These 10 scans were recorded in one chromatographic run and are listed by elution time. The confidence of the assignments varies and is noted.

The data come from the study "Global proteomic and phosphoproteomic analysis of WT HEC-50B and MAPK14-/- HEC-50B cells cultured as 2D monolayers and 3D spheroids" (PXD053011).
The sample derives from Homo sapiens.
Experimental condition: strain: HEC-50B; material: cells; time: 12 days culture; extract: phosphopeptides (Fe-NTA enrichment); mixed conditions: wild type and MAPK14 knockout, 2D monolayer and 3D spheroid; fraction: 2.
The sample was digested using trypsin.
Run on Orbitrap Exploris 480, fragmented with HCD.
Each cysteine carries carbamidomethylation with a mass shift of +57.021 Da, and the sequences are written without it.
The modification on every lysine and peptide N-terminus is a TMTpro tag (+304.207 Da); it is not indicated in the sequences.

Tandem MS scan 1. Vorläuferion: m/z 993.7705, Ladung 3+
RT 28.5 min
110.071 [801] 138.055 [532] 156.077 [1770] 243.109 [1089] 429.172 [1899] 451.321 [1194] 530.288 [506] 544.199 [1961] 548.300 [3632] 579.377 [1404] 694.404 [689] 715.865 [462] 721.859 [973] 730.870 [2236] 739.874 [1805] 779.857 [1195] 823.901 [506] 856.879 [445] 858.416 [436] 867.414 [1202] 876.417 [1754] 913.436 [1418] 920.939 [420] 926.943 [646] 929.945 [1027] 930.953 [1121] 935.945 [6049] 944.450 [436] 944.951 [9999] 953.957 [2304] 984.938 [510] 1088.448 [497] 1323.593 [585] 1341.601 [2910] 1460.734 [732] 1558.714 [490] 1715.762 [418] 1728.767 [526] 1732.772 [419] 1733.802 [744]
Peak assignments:
y(1) 451.321
y(3) 579.377
y(4) 694.404
b(14)-H3PO4++ 856.879
Top hit: RSSSGSTDSEES[+79.9663]TDSEEEDGAK selected as M+1
Conf.: very low
Close rivals: RSSSGSTDS[+79.9663]EESTDSEEEDGAK selected as M+1 (very low); RSSSGSTDSEEST[+79.9663]DSEEEDGAK selected as M+1 (very low); RSSSGS[+79.9663]TDSEESTDSEEEDGAK selected as M+1 (very low)
Positional isomers that this scan does not fully resolve.

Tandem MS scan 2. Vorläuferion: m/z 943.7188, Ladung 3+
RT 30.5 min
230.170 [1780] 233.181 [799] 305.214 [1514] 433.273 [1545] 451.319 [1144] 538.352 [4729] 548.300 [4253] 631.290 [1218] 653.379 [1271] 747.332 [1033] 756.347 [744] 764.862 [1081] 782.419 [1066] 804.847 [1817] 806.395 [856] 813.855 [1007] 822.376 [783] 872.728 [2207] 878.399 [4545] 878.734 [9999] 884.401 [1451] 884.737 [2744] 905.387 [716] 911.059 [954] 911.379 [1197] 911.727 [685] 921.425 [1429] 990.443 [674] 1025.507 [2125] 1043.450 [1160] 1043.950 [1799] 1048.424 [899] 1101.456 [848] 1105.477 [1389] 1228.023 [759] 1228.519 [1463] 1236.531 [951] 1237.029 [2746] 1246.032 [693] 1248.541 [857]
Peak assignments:
y(1) 451.319
y(2) 538.352
y(3) 653.379
y(4) 782.419
y(6) 1025.507
y(10)++ 813.855
b(1) 433.273
b(2) 548.300
y(10)-H2O++ 804.847
b(7)-H3PO4 990.443
b(8)-H3PO4 1105.477
b(9)-H3PO4++ 631.290
p-H3PO4+++ 911.059
whole tag 305.214
Top hit: QN[+0.9840]GS[+79.9663]NDSDRY[+79.9663]SDNEEDSK
Conf.: fairly high
Elemental formula: C94[13C]14H169N27[15N]4O53P2
Bonds covered: 8 of 17
Protein's organism: Homo sapiens

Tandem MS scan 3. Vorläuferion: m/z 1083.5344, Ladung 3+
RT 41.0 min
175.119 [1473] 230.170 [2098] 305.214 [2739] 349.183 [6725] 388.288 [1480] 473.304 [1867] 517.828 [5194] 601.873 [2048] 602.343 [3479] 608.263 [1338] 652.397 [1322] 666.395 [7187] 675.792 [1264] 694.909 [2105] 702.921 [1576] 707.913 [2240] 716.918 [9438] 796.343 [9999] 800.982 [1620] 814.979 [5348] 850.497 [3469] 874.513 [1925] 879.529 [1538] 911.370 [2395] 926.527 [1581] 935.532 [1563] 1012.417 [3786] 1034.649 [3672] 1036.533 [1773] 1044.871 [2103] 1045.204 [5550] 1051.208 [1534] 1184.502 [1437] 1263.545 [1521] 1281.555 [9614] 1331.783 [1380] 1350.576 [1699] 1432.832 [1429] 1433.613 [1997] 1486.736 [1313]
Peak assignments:
y(1) 175.119
y(3) 349.183
y(6) 608.263
y(8) 796.343
y(9) 911.370
y(10) 1012.417
y(12) 1184.502
y(13) 1281.555
b(2) 473.304
b(3) 602.343
b(4) 1034.649
b(4)++ 517.828
b(6)++ 601.873
b(7) 1331.783
b(7)++ 666.395
b(8) 1432.832
b(8)++ 716.918
b(10)++ 814.979
b(11)++ 850.497
y(13)-H2O 1263.545
y(14)-H3PO4 1350.576
y(14)-H3PO4++ 675.792
b(8)-H2O++ 707.913
b(13)-H3PO4++ 935.532
whole tag 305.214
Top hit: PAEKPAETPVATS[+79.9663]PTATDSTSGDSSR
Conf.: high
Elemental formula: C120[13C]14H221N32[15N]4O54P
Bonds covered: 16 of 25
Protein's organism: Homo sapiens

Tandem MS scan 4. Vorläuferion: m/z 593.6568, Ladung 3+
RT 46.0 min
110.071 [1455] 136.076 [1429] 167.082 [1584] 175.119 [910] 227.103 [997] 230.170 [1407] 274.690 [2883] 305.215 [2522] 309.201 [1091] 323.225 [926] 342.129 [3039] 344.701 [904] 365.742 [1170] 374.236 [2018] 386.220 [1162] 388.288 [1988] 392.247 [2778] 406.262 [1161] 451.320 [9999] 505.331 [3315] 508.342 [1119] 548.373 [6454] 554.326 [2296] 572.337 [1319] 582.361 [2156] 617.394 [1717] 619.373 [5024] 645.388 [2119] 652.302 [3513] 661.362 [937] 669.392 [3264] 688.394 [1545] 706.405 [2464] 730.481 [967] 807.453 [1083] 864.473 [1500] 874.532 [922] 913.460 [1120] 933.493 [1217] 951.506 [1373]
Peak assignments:
y(1) 451.320
y(2) 548.373
y(2)++ 274.690
b(1) 392.247
b(2) 505.331
b(3) 619.373
b(4) 706.405
b(5) 807.453
b(6) 864.473
b(7) 951.506
y(3)-H3PO4 617.394
y(3)-H3PO4++ 309.201
y(4)-H3PO4 730.481
y(4)-H3PO4++ 365.742
y(6)-H3PO4 874.532
b(4)-H2O 688.394
b(7)-H2O 933.493
whole tag 305.215
Top hit: SLNSTGSLS[+79.9663]PK
Conf.: high
Elemental formula: C61[13C]14H130N15[15N]4O27P
Bonds covered: 9 of 10
Protein's organism: Homo sapiens

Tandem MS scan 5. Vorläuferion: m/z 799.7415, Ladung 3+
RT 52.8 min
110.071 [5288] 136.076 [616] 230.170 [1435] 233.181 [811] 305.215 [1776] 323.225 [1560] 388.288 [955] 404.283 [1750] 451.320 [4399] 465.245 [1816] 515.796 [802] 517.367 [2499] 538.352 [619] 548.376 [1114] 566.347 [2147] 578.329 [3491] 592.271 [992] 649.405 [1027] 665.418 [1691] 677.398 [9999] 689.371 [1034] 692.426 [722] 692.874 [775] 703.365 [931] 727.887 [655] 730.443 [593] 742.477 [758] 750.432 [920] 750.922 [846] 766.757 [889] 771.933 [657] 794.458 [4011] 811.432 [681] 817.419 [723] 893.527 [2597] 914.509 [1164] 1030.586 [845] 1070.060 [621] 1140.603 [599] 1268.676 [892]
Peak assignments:
y(1) 451.320
y(2) 566.347
y(3) 665.418
y(4) 794.458
y(5) 893.527
y(6) 1030.586
y(6)++ 515.796
y(9)++ 692.874
b(1) 465.245
b(2) 578.329
b(3) 677.398
y(12)-H3PO4++ 811.432
b(6)-H3PO4 914.509
b(8)-H3PO4 1140.603
b(10)-H3PO4++ 703.365
b(12)-H3PO4++ 817.419
a(3) 649.405
p-H3PO4+++ 766.757
imm(H) 110.071
whole tag 305.215
Top hit: CLVPAS[+79.9663]PEQHVEVDK selected as M+1
Conf.: high
Elemental formula: C89[13C]14H169N22[15N]4O34PS
Bonds covered: 10 of 14
Protein's organism: Homo sapiens

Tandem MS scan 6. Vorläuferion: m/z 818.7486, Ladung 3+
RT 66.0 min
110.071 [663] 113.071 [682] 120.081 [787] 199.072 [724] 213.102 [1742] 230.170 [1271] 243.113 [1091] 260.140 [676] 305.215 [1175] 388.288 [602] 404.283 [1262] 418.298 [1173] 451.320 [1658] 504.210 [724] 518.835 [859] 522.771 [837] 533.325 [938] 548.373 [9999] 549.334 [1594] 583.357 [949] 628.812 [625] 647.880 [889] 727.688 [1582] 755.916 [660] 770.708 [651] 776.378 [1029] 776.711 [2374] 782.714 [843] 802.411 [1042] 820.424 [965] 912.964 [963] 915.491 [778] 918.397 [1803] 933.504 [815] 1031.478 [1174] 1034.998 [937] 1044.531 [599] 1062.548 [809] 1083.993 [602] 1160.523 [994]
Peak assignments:
y(1) 451.320
y(2) 548.373
b(1) 418.298
b(2) 549.334
b(5) 918.397
b(6) 1031.478
b(7) 1160.523
b(5)-H3PO4 820.424
b(6)-H3PO4 933.504
b(7)-H3PO4 1062.548
whole tag 305.215
Top hit: LMS[+79.9663]SDLEETAGSTSIPK
Conf.: low
Close rivals: LMSS[+79.9663]DLEETAGSTSIPK (low)
Positional isomers that this scan does not fully resolve.
Protein's organism: Homo sapiens

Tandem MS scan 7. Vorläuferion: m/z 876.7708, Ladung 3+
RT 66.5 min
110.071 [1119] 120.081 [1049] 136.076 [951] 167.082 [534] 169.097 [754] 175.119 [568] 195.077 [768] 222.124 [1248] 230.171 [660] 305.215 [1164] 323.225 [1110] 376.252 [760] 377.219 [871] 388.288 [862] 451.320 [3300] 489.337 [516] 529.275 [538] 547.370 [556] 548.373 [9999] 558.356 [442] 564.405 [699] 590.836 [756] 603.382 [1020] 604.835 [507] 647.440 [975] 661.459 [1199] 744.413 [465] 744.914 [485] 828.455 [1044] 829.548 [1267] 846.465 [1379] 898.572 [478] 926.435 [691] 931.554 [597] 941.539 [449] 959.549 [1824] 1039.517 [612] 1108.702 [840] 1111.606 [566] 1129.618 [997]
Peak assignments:
y(1) 451.320
y(2) 548.373
y(3) 661.459
y(5) 829.548
b(1) 376.252
b(2) 489.337
y(6)-H3PO4 898.572
y(8)-H3PO4 1108.702
y(9)-H3PO4++ 603.382
b(3)-H3PO4 558.356
b(7)-H3PO4 846.465
b(7)-H2O 926.435
b(8)-H3PO4 959.549
b(8)-H2O 1039.517
internal-PA 169.097
whole tag 305.215
Top hit: ALS[+79.9663]SGGSITS[+79.9663]PPLS[+79.9663]PALPK
Conf.: medium
Close rivals: ALSS[+79.9663]GGSITS[+79.9663]PPLS[+79.9663]PALPK (very low)
Positional isomers that this scan does not fully resolve.
Protein's organism: Homo sapiens

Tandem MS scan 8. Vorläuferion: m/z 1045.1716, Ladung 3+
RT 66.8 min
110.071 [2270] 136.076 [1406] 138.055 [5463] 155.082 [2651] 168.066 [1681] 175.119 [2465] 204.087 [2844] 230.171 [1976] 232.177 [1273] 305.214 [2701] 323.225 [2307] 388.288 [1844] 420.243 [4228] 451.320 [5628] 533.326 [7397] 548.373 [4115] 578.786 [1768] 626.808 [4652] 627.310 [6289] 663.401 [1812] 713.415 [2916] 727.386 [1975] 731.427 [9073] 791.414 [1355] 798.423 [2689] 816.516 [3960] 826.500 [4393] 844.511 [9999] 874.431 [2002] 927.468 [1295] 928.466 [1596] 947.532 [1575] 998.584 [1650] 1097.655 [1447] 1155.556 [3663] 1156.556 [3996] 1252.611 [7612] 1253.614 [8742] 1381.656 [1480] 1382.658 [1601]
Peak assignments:
y(1) 175.119
y(6) 727.386
y(7) 798.423
y(8) 927.468
y(10) 1155.556
y(11) 1252.611
y(11)++ 626.808
y(12) 1381.656
b(1) 420.243
b(2) 533.326
b(4) 731.427
b(5) 844.511
b(7) 998.584
b(8) 1097.655
b(4)-H2O 713.415
b(5)-H2O 826.500
a(5) 816.516
internal-PG 155.082
imm(H) 110.071
whole tag 305.214
y(11)++ isotope 627.310
y(8) isotope 928.466
y(10) isotope 1156.556
y(11) isotope 1253.614
y(12) isotope 1382.658
Top hit: DLPTIPGVTS[+79.9663]PSSDEPPMEASQSHLR selected as M+1
Conf.: low
Close rivals: DLPTIPGVTSPS[+79.9663]SDEPPMEASQSHLR selected as M+1 (very low); DLPTIPGVTSPSS[+79.9663]DEPPMEASQSHLR selected as M+1 (very low); DLPTIPGVT[+79.9663]SPSSDEPPMEASQSHLR selected as M+1 (very low)
Positional isomers that this scan does not fully resolve.
Protein's organism: Homo sapiens

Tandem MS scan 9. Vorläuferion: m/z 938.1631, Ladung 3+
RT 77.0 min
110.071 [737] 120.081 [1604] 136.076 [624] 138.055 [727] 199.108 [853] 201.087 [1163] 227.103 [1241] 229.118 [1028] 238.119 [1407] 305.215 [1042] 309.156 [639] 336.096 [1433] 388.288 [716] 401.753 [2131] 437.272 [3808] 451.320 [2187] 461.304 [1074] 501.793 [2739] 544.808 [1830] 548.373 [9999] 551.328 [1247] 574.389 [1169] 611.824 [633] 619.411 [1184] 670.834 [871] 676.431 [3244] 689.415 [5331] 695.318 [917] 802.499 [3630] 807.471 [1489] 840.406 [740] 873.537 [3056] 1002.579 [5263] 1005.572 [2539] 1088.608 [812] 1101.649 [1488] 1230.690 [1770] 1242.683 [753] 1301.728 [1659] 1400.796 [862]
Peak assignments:
y(1) 451.320
y(2) 548.373
y(3) 619.411
y(4) 676.431
y(5) 807.471
y(7) 1005.572
y(10)++ 670.834
b(2) 461.304
b(3) 574.389
b(4) 689.415
b(5) 802.499
b(6) 873.537
b(7) 1002.579
b(8) 1101.649
b(9) 1230.690
b(10) 1301.728
b(11) 1400.796
y(8)-H3PO4 1088.608
y(8)-H3PO4++ 544.808
y(10)-H3PO4 1242.683
internal-PT 199.108
internal-AE 201.087
internal-ID 229.118
internal-PGT[+79.9663] 336.096
whole tag 305.215
Top hit: GVIDLAEVEAVAPGT[+79.9663]PTMGAPK selected as M+1
Conf.: high
Elemental formula: C109[13C]14H206N25[15N]4O40PS
Bonds covered: 17 of 21
Protein's organism: Homo sapiens

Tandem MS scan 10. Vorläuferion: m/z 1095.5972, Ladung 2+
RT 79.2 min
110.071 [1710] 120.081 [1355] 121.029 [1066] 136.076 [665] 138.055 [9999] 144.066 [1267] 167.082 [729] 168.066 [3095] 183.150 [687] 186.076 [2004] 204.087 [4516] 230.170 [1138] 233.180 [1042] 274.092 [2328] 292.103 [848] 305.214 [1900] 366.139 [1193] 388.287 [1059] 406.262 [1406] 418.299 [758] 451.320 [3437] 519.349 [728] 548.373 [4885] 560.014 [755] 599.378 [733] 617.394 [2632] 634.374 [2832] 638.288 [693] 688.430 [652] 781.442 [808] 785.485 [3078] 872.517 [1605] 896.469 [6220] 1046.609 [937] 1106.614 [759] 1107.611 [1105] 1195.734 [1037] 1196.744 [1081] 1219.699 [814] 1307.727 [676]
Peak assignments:
y(1) 451.320
y(2) 548.373
b(1) 406.262
b(2) 519.349
b(3) 634.374
b(4) 781.442
b(5) 896.469
b(7) 1106.614
b(8) 1219.699
y(3)-H3PO4 617.394
y(4)-H3PO4 688.430
y(5)-H3PO4 785.485
y(6)-H3PO4 872.517
y(9)-H3PO4 1195.734
imm(F) 120.081
whole tag 305.214
b(7) isotope 1107.611
y(9)-H3PO4 isotope 1196.744
Top hit: TLDFDPLLSPAS[+79.9663]PK selected as M+1
Conf.: high
Elemental formula: C85[13C]14H160N17[15N]4O31P
Bonds covered: 9 of 13
Protein's organism: Homo sapiens